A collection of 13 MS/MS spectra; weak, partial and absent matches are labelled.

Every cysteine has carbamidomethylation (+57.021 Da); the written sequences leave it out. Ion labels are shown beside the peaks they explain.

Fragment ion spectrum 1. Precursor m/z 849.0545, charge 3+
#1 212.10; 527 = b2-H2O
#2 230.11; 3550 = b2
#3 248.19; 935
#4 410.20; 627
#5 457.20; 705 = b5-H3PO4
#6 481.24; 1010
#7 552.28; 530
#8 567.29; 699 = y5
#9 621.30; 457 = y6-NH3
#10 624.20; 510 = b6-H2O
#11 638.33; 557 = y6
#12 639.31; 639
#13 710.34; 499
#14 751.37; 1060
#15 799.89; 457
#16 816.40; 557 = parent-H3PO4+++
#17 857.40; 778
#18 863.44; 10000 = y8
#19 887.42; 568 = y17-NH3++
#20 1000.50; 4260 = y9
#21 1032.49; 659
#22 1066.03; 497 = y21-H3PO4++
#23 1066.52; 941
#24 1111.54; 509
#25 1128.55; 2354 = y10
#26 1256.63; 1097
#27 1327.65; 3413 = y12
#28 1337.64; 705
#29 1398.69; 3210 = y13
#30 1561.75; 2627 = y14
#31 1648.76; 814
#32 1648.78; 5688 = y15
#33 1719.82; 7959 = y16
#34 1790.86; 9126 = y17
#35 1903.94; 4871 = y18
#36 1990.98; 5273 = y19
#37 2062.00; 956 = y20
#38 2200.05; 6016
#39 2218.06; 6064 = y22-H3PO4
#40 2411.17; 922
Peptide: TQSS[+79.9663]ASLAASYAAQQHPQAAASYR (prob. 0.65) / TQS[+79.9663]SASLAASYAAQQHPQAAASYR (prob. 0.20) / TQSSAS[+79.9663]LAASYAAQQHPQAAASYR (prob. 0.10)
The fragments leave the site open.
From protein: RNA-binding protein 14 (RBM14, Q96PK6)

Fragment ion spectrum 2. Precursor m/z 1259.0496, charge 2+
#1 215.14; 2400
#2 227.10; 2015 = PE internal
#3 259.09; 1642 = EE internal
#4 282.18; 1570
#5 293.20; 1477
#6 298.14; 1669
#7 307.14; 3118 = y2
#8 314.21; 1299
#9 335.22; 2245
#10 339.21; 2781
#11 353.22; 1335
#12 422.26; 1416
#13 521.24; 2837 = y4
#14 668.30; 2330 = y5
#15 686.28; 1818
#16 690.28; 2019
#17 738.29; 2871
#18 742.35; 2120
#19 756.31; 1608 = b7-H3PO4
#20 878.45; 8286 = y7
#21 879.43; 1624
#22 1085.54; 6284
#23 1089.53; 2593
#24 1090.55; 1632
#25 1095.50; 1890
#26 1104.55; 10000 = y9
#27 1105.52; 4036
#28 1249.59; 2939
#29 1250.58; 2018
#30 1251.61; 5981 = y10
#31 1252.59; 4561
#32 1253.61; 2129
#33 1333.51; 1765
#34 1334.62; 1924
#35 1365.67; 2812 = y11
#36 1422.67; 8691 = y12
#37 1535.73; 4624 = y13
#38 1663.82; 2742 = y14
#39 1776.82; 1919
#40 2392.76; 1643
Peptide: EADEES[+79.9663]LQLGNFPEPLFDVCK (prob. 0.99)
From protein: Zinc finger and BTB domain-containing protein 1 (ZBTB1, Q9Y2K1)

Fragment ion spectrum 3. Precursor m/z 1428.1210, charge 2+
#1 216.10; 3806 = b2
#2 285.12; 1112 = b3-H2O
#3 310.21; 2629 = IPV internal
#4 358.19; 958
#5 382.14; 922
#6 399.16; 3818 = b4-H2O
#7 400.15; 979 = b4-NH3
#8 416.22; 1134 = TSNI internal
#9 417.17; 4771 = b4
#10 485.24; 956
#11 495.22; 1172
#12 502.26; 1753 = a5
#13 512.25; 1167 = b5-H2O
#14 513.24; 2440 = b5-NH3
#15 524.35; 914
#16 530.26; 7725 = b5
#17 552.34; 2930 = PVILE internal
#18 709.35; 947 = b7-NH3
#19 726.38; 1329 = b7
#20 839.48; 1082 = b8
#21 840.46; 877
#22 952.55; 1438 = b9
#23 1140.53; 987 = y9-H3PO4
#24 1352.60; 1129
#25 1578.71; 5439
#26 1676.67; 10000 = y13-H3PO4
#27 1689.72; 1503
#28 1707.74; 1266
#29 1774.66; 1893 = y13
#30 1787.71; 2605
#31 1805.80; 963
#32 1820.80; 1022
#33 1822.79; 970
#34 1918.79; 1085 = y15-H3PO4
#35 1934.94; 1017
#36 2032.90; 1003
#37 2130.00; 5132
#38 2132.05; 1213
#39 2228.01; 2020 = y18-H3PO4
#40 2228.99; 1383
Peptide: NTSNIPVILEPET[+79.9663]EES[+79.9663]ENEFYIK (prob. 0.80) / NTSNIPVILEPETEES[+79.9663]ENEFY[+79.9663]IK (prob. 0.10)
The fragments leave the site open.
From protein: Mis18-binding protein 1 (MIS18BP1, Q6P0N0)

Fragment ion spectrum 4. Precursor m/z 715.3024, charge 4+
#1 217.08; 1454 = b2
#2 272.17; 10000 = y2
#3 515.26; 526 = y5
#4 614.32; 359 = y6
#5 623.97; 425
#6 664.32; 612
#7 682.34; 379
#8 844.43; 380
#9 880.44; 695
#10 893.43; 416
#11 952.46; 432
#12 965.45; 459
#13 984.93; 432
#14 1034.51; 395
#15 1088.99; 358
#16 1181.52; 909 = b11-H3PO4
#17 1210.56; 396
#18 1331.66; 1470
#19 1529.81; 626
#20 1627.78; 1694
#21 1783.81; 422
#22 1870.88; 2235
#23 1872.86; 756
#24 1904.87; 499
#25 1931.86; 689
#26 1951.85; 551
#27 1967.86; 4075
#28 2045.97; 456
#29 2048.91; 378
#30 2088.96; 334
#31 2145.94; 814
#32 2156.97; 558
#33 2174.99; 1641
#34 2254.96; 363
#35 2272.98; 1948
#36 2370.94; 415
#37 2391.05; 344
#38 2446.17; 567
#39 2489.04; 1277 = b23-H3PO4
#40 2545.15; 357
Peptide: SESGTDLREHS[+79.9663]PSES[+79.9663]EKEVVGADPR (prob. 0.20) / SESGTDLREHS[+79.9663]PS[+79.9663]ESEKEVVGADPR (prob. 0.15) / SES[+79.9663]GTDLREHSPS[+79.9663]ESEKEVVGADPR (prob. 0.05) / SES[+79.9663]GTDLREHSPSES[+79.9663]EKEVVGADPR (prob. 0.05) / something else (prob. 0.55)
The fragments leave the site open.

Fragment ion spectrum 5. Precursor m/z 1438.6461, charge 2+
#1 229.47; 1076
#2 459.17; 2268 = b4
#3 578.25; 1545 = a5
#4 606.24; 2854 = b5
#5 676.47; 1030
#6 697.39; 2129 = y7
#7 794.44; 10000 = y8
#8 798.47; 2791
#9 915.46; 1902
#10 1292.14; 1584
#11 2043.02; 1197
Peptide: DVEDFITTSFDSQETLSS[+79.9663]PPPGLEGK (prob. 0.35) / DVEDFITTSFDSQETLS[+79.9663]SPPPGLEGK (prob. 0.05) / something else (prob. 0.60)
The fragments leave the site open.

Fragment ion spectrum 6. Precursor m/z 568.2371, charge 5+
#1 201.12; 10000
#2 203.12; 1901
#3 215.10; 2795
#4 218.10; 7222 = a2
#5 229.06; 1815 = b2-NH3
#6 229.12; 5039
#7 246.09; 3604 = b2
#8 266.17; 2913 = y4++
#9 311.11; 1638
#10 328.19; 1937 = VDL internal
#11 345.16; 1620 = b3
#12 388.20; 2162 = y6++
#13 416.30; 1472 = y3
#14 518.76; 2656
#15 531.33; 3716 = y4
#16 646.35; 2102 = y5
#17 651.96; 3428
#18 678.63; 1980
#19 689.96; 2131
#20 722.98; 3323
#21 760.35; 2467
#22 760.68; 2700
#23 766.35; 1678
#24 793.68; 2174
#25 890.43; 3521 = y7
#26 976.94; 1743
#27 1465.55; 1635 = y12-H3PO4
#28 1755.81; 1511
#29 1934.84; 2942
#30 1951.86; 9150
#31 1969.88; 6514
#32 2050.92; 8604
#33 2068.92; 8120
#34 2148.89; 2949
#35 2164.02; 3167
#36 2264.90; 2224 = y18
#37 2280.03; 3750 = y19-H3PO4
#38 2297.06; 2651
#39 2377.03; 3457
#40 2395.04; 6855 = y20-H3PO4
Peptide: NMVDLVNTHHLHS[+79.9663]S[+79.9663]SDDEDDRLK (prob. 0.20) / NMVDLVNTHHLHS[+79.9663]SS[+79.9663]DDEDDRLK (prob. 0.20) / NMVDLVNTHHLHSS[+79.9663]S[+79.9663]DDEDDRLK (prob. 0.20) / NMVDLVNT[+79.9663]HHLHSS[+79.9663]SDDEDDRLK (prob. 0.10) / something else (prob. 0.30)
The fragments leave the site open.

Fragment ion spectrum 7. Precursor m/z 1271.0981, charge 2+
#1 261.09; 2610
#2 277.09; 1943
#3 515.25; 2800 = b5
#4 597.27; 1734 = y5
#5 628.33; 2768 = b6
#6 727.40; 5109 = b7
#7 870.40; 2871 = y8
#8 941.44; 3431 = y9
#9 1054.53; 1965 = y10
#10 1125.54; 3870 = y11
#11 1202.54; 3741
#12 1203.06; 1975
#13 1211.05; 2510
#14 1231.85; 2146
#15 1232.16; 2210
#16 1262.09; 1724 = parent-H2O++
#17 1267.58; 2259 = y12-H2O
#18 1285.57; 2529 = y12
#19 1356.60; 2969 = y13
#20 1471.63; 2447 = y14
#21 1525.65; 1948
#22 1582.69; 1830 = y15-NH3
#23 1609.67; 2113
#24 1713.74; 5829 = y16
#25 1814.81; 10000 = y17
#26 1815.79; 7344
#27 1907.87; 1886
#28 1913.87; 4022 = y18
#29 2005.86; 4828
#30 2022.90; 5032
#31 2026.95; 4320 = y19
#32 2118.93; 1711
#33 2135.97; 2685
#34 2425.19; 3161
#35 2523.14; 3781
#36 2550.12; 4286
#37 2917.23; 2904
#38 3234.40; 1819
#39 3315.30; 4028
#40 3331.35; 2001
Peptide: TDQGILVTNQDACALASSVSS[+79.9663]PVK (prob. 0.75) / TDQGILVTNQDACALASSVS[+79.9663]SPVK (prob. 0.20)
The fragments leave the site open.
From protein: MAX gene-associated protein (MGA, Q8IWI9)

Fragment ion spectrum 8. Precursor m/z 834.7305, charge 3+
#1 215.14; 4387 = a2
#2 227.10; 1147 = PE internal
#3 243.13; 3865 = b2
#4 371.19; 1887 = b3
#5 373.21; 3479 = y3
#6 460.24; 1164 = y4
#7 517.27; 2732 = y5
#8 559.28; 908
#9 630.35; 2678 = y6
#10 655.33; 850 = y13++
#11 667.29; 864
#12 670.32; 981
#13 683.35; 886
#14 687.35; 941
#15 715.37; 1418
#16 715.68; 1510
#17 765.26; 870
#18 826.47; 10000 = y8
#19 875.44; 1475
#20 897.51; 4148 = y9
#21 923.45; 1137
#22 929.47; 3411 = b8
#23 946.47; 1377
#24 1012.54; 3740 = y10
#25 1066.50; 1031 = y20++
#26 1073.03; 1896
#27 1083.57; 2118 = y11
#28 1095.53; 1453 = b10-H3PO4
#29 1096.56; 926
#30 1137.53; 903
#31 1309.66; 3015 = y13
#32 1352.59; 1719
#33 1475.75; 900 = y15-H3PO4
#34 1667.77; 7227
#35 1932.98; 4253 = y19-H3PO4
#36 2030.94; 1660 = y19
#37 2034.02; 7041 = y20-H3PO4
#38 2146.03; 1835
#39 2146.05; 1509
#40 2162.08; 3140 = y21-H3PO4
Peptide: LEQTSVRDPS[+79.9663]PEADAPVLGSPEK (prob. 0.98)
From protein: Protein CASC3 (CASC3, O15234)

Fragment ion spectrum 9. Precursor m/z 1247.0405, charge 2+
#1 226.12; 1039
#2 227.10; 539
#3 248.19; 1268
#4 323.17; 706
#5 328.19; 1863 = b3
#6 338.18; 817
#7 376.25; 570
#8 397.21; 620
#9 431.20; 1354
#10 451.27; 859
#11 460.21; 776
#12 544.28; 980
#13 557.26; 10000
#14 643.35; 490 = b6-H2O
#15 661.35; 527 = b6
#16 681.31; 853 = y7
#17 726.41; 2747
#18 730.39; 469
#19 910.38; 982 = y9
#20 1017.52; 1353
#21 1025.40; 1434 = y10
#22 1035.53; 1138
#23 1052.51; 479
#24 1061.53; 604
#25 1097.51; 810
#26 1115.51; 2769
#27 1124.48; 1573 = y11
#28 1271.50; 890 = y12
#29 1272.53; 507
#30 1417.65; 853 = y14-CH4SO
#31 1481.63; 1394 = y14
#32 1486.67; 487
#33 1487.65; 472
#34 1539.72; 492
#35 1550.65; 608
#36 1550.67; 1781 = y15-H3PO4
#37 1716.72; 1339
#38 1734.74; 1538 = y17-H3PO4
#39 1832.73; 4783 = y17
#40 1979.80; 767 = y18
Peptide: VDLVSFPSS[+79.9663]PIM[+15.9949]VDNDSSGTSDK (prob. 0.85) / something else (prob. 0.15)
From protein: Trimethylguanosine synthase (TGS1, Q96RS0)

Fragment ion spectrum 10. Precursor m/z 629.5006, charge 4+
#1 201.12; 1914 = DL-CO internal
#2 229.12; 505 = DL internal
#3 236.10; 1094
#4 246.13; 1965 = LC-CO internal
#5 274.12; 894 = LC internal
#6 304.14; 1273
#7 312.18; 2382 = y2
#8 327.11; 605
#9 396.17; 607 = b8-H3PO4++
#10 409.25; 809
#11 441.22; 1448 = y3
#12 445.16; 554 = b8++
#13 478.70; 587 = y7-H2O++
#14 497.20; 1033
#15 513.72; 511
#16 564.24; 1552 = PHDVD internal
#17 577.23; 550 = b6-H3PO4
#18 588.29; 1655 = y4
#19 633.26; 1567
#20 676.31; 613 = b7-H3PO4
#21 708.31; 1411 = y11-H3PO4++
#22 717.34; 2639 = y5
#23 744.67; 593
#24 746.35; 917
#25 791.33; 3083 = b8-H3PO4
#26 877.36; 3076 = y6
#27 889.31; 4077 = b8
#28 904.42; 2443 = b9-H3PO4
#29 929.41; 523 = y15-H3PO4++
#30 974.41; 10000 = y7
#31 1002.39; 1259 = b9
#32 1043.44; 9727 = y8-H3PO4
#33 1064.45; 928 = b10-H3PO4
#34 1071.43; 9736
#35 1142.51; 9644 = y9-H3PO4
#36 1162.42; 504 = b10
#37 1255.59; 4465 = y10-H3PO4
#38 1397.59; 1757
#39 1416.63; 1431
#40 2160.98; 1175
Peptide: SAS[+79.9663]PHDVDLCLVS[+79.9663]PCEFEHR (prob. 0.70) / S[+79.9663]ASPHDVDLCLVS[+79.9663]PCEFEHR (prob. 0.30)
The fragments leave the site open.
From protein: Microtubule-associated protein 1S (MAP1S, Q66K74)

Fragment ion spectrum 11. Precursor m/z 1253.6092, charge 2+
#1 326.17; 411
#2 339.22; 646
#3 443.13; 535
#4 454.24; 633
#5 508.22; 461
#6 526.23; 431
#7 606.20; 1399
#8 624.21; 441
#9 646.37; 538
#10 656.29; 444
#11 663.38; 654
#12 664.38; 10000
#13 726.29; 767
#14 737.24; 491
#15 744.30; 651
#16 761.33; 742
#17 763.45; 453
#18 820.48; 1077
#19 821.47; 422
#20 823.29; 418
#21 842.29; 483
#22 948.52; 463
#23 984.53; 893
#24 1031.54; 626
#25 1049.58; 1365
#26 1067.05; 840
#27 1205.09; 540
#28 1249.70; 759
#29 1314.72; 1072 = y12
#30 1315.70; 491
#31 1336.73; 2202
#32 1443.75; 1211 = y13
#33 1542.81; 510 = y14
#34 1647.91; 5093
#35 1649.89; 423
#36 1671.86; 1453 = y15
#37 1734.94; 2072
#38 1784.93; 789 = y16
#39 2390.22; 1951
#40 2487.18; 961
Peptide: DQST[+79.9663]PIIEVEGPLLSDTHVTFK (prob. 0.35) / DQS[+79.9663]TPIIEVEGPLLSDTHVTFK (prob. 0.20) / something else (prob. 0.45)
The fragments leave the site open.

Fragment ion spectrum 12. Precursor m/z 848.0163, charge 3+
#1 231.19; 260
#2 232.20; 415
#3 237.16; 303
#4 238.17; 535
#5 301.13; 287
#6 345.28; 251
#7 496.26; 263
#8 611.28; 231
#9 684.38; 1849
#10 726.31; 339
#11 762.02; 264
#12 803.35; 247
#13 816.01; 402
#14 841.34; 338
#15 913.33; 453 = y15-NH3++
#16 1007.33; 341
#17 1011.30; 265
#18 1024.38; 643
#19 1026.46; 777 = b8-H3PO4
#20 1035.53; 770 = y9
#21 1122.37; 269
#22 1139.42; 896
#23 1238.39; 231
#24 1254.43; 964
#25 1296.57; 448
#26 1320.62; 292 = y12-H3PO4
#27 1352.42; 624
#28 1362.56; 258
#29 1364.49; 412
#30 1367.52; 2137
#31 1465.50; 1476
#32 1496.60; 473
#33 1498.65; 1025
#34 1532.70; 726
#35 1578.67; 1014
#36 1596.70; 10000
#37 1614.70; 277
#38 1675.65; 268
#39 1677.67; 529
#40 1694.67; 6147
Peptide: ERREEQT[+79.9663]DTS[+79.9663]DGESVTHHIR (prob. 0.30) / ERREEQT[+79.9663]DT[+79.9663]SDGESVTHHIR (prob. 0.15) / ERREEQTDT[+79.9663]S[+79.9663]DGESVTHHIR (prob. 0.05) / something else (prob. 0.50)
The fragments leave the site open.

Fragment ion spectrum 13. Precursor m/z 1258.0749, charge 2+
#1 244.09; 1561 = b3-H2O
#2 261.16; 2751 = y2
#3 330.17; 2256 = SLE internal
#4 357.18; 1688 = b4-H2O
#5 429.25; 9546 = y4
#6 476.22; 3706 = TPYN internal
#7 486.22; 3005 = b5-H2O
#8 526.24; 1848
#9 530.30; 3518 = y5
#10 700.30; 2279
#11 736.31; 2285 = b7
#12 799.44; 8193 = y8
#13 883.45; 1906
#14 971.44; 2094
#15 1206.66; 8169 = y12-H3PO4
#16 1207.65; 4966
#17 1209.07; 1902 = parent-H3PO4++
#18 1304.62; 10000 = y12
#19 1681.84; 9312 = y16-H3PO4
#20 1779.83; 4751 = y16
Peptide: SSSLEMTPYNTPQLS[+79.9663]PATTPANK (prob. 0.90)
From protein: GTPase-activating protein and VPS9 domain-containing protein 1 (GAPVD1, Q14C86)

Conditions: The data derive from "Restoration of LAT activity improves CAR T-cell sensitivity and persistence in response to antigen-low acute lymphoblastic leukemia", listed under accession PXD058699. The sample derives from Homo sapiens. The enzyme used for digestion was trypsin. Instrument | Q Exactive HF-X. The software merged each recognised isotope cluster into one peak at charge 1.